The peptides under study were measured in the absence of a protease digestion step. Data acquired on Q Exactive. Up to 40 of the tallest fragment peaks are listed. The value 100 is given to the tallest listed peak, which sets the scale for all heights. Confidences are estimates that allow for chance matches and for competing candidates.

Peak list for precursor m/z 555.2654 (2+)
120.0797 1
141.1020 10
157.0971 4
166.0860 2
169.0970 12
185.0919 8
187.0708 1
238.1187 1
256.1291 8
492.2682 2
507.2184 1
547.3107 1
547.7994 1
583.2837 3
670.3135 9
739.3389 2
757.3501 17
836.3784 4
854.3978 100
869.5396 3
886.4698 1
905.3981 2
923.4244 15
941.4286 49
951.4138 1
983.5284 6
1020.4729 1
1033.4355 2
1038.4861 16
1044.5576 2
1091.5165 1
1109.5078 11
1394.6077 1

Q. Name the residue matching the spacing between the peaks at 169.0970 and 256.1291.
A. Difference 87.0321, in line with serine (S) (residue mass 87.0320).

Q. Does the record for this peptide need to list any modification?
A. Modifications to report: none.

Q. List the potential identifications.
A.
* APSPSSSRSSF	99%

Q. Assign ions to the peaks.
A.
- y1, 166.0860
- y5, 583.2837
- y6, 670.3135
- y7, 757.3501
- y8, 854.3978
- y9, 941.4286
- y10, 1038.4861
- b2, 169.0970
- b3, 256.1291
- y7-18, 739.3389
- y9-18, 923.4244
- y10-18, 1020.4729
- b3-18, 238.1187
- a2, 141.1020
- PS-28 internal, 157.0971
- PS internal, 185.0919
- imm. F, 120.0797

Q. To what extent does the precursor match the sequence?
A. Calculated m/z: 555.2647; error: +1.2 ppm.

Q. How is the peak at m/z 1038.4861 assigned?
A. Assignment for m/z 1038.4861: y10, i.e. the last 10 residues (PSPSSSRSSF), charge 1+.